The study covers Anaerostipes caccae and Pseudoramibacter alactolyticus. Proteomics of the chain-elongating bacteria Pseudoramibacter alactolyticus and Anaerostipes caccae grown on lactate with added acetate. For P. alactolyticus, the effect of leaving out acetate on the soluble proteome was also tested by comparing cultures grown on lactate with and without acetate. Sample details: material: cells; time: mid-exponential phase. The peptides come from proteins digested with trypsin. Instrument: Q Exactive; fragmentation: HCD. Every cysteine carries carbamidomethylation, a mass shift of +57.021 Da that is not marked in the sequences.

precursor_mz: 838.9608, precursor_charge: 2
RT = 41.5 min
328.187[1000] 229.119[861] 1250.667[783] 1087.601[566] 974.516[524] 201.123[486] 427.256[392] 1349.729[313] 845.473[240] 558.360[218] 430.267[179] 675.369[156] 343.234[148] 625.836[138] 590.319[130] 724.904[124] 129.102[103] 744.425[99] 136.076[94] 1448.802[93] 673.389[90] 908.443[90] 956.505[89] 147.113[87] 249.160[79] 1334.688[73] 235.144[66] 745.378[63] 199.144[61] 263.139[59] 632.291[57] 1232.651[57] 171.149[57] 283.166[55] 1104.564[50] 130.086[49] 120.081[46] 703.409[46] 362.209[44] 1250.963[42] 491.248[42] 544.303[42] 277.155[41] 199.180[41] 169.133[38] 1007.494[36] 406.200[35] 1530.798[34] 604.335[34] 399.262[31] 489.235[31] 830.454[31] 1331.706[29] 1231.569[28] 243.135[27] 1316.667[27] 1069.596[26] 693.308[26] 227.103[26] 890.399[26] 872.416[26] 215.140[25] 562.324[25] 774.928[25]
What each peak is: y1-H2O 129.102, y1-NH3 130.086, Y immonium 136.076, y1 147.113, VV-CO internal 171.149, VV internal 199.144, a2 201.123, IE-CO internal 215.140, b2 229.119, VY-CO internal 235.144, IE internal 243.135, YI-CO internal 249.160, VY internal 263.139, YI internal 277.155, b3 328.187, y3 343.234, VVY internal 362.209, a4 399.262, YIE internal 406.200, b4 427.256, y4 430.267, y10^2 544.303, y5 558.360, a5 562.324, b5 590.319, y11^2 625.836, y6 673.389, y12^2 675.369, b6 703.409, y13^2 724.904, y7 744.425, precursor-NH3^2 830.454, y8 845.473, y9-H2O 956.505, y9 974.516, y10-H2O 1069.596, y10 1087.601, y11-H2O 1232.651, y11 1250.667, b12-H2O 1316.667, b12 1334.688, y12 1349.729, y13 1448.802, b14 1530.798
Putative IDs: {"DIVVYIETADKSPVK": "99%"}
Modified residues: none; Elemental formula: C76H125N17O25; Monoisotopic mass: 1675.9033 Da; Explained intensity: 91%; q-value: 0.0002; Protein match: Electron transfer flavoprotein FAD-binding domain protein (etfA, B0MCQ6); Location: 18-32; Species: Anaerostipes caccae; Precursor neutral mass: 1675.907 Da